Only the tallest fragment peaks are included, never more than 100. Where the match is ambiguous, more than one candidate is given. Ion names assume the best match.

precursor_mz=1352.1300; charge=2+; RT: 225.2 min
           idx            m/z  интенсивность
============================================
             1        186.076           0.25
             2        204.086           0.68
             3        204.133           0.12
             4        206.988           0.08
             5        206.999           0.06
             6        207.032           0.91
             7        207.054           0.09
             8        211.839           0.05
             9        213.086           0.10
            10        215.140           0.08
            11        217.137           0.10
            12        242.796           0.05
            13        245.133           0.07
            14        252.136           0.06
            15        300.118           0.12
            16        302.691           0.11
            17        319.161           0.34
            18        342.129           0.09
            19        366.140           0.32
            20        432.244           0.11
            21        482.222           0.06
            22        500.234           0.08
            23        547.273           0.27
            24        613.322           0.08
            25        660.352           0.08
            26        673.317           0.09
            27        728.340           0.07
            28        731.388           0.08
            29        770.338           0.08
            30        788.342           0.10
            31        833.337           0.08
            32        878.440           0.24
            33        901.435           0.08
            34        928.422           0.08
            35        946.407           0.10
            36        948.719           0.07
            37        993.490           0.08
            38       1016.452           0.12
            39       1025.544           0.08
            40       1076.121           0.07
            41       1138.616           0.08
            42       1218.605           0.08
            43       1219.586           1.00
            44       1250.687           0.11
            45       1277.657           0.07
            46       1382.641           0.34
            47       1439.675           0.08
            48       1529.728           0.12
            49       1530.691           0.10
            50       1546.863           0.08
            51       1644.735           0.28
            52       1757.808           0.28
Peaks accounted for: y2 +GK at 204.133 | y3 +N(deam) at 319.161 | y4 +L at 432.244 | y5 +D at 547.273 | y6 +I at 660.352 | y7 +A at 731.388 | y9 +DF at 993.490 | y11 +PE at 1219.586 | y12 +Y at 1382.641 | y13 +F at 1529.728 | y14 +D at 1644.735 | y15 +I at 1757.808 | b2 +LM at 245.133 | b8 at 833.337 | b9 +I at 946.407 | b9-H2O at 928.422 | a2 at 217.137 | int(DP) at 213.086 | int(SDP) at 300.118 | int(PED) at 342.129 | int(PDSSI) at 500.234 | int(PDSSII) at 613.322 | int(PEDFAI) at 673.317
Matches:
* LMSDPDSSIIDFYPEDFAIDLN(deam)GK, probability 99%
Modifications: deamidation on N22 | Molecular formula: C121H179N25O43S | Calculated monoisotopic mass: 2702.2309 Da | Cleavages seen: 14 of 23 | Source protein: 5'-3' exoribonuclease 2 (XRN2, Q9H0D6) | Precursor neutral mass: 2702.245 Da

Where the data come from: Organism of origin: Homo sapiens. Sample conditions: strain: OVISE; material: cultured cells; genotype: ARID1A mutant with tet-inducible wild-type ARID1A; treatment: vehicle (DMSO); time: 96 h; medium: RPMI 1640 with 10% fetal calf serum. Protease: trypsin. How were the ions fragmented? By HCD.